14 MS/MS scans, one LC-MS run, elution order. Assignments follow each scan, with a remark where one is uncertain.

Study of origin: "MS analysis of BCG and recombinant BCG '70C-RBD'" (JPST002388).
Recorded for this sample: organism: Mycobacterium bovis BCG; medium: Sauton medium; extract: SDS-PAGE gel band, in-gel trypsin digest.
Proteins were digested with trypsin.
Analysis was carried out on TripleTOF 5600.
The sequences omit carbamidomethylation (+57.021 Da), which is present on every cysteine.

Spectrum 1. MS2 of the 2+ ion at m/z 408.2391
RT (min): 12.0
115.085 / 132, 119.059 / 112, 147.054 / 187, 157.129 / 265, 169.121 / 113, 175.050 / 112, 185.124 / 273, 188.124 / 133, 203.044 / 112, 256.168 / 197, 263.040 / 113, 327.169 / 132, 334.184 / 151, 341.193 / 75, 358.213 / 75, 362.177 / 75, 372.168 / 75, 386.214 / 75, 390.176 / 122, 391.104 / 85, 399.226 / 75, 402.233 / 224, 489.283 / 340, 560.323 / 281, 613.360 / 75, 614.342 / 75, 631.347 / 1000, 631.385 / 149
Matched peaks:
- 256.168: b3
- 489.283: y5
- 560.323: y6
- 631.347: y7
Matches: {"AIAASGVAR": "uncertain"}
Precursor neutral mass: 814.464 Da

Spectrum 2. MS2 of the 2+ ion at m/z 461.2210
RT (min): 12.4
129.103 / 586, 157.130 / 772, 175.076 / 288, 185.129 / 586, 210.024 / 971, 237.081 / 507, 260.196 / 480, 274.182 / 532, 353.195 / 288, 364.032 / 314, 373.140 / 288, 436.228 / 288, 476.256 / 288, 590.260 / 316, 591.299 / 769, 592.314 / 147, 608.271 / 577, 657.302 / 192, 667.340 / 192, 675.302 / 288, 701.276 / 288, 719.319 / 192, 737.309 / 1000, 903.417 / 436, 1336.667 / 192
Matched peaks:
- 129.103: y1-18
- 185.129: b2
- 590.260: y5-18
- 608.271: y5
- 737.309: y6
Matches: {"ALEEANM[Oxidation]K": "favoured"}
Precursor neutral mass: 920.427 Da

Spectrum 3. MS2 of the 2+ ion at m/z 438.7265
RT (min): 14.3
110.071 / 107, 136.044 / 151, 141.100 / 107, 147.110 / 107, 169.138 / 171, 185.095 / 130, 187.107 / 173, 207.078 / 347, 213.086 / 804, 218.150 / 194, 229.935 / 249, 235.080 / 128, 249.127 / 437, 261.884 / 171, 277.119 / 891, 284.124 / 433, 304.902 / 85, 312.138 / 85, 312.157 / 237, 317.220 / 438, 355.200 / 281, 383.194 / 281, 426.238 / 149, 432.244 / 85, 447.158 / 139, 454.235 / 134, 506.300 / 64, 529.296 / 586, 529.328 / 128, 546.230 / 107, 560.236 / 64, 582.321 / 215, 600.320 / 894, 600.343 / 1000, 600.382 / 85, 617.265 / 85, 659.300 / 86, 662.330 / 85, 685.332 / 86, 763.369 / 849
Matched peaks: none
Matches: no confident match
Precursor neutral mass: 875.438 Da

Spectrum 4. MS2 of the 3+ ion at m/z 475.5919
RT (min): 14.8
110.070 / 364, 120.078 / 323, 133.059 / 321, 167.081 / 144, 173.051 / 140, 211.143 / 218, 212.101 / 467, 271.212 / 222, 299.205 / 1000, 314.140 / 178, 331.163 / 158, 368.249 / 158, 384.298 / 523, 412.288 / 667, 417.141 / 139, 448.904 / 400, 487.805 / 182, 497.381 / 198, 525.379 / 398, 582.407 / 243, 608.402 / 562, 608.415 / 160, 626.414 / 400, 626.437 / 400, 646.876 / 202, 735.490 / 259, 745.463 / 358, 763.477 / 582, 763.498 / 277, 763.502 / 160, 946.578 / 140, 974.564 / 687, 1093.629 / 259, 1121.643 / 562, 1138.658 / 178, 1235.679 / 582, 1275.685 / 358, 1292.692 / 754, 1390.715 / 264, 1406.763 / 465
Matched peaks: none
Matches: not identified
Precursor neutral mass: 1423.754 Da

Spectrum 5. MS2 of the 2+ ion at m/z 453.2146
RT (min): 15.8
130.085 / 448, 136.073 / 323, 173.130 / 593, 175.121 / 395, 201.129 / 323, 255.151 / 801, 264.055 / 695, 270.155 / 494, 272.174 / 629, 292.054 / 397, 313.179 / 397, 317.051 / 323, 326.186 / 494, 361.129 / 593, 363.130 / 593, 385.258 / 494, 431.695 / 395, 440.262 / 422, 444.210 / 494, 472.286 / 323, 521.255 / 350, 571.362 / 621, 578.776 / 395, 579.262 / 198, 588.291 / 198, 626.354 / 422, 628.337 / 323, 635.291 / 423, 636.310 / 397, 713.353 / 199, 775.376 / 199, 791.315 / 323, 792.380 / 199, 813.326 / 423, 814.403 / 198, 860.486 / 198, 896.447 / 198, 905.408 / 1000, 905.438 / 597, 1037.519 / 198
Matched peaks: none
Matches: unknown
Precursor neutral mass: 904.415 Da

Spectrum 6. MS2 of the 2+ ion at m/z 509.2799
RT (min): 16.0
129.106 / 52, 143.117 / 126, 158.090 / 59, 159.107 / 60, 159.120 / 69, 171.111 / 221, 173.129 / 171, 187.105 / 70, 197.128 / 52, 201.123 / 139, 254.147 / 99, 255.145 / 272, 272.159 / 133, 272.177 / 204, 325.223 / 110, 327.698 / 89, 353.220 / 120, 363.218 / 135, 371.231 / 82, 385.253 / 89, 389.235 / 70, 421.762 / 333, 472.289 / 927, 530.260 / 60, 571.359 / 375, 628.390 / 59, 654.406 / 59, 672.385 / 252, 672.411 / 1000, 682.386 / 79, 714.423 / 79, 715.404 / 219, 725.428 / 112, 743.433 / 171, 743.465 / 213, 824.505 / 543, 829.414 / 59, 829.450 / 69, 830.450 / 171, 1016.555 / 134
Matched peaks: none
Matches: no peptide assigned
Precursor neutral mass: 1016.545 Da

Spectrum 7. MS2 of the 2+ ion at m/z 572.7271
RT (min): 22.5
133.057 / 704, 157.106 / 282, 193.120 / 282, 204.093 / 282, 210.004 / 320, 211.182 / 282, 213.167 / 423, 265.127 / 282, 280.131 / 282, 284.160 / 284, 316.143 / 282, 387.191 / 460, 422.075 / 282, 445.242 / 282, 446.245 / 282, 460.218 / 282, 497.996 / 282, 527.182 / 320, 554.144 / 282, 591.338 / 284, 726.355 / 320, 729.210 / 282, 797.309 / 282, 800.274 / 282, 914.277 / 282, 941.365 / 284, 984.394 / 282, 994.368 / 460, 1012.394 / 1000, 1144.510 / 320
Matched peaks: none
Matches: no peptide assigned
Precursor neutral mass: 1143.440 Da

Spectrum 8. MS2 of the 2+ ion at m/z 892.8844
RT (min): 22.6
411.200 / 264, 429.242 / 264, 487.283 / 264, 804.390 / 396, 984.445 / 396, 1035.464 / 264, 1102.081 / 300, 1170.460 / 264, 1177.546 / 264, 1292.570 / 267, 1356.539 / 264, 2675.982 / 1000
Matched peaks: none
Matches: unassigned
Precursor neutral mass: 1783.754 Da

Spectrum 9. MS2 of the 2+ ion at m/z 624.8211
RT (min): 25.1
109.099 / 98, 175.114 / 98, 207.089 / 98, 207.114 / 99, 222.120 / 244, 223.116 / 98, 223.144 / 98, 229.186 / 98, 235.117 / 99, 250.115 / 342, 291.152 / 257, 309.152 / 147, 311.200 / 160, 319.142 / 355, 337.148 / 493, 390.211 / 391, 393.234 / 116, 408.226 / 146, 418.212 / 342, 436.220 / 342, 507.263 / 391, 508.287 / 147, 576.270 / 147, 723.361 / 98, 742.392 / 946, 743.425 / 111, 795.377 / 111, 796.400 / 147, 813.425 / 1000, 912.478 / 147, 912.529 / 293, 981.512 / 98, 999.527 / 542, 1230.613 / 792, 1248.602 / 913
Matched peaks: none
Matches: unknown
Precursor neutral mass: 1247.628 Da

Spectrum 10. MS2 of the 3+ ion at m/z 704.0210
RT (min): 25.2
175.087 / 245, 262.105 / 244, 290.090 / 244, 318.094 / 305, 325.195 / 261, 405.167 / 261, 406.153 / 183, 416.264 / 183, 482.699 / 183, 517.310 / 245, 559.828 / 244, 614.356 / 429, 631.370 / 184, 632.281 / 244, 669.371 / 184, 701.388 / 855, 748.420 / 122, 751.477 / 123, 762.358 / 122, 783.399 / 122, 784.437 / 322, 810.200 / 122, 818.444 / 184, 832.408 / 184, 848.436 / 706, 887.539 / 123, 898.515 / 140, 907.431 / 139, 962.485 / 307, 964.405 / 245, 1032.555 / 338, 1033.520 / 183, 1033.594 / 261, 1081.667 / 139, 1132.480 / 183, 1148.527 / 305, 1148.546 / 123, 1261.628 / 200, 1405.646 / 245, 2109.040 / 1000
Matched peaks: none
Matches: unassigned
Precursor neutral mass: 2109.041 Da

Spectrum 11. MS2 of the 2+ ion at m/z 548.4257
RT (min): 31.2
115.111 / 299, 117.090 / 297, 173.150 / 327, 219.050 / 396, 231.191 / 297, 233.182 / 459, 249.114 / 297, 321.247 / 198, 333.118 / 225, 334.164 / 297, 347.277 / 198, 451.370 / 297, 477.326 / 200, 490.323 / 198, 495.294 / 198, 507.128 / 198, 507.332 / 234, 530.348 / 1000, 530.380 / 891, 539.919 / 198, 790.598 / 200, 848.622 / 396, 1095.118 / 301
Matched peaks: none
Matches: none found
Precursor neutral mass: 1094.837 Da

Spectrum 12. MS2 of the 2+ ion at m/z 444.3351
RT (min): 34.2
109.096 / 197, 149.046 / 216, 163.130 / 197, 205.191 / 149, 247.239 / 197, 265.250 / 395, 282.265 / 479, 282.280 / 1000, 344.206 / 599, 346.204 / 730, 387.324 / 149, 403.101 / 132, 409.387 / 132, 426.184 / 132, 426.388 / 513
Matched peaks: none
Matches: no peptide assigned
Precursor neutral mass: 886.656 Da

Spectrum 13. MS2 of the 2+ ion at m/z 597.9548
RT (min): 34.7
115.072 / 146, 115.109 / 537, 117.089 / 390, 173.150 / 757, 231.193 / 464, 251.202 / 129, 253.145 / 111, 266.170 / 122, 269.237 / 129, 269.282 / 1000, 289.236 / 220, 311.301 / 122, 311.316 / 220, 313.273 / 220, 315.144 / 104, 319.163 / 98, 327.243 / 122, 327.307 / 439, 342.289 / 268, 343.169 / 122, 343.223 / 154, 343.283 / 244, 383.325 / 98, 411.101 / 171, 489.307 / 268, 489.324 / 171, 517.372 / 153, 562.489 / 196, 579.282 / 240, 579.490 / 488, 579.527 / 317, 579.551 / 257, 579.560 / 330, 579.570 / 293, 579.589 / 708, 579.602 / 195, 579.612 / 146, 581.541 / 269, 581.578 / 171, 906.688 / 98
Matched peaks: none
Matches: no peptide assigned
Precursor neutral mass: 1193.895 Da

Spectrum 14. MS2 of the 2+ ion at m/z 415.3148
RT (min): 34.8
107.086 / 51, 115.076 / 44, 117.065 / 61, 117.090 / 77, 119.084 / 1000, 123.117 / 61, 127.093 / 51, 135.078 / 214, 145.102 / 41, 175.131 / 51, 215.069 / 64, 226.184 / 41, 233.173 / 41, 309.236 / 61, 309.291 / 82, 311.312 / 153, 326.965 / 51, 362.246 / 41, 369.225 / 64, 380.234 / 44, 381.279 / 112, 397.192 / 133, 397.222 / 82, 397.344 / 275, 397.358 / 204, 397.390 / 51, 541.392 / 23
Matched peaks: none
Matches: unidentified
Precursor neutral mass: 828.615 Da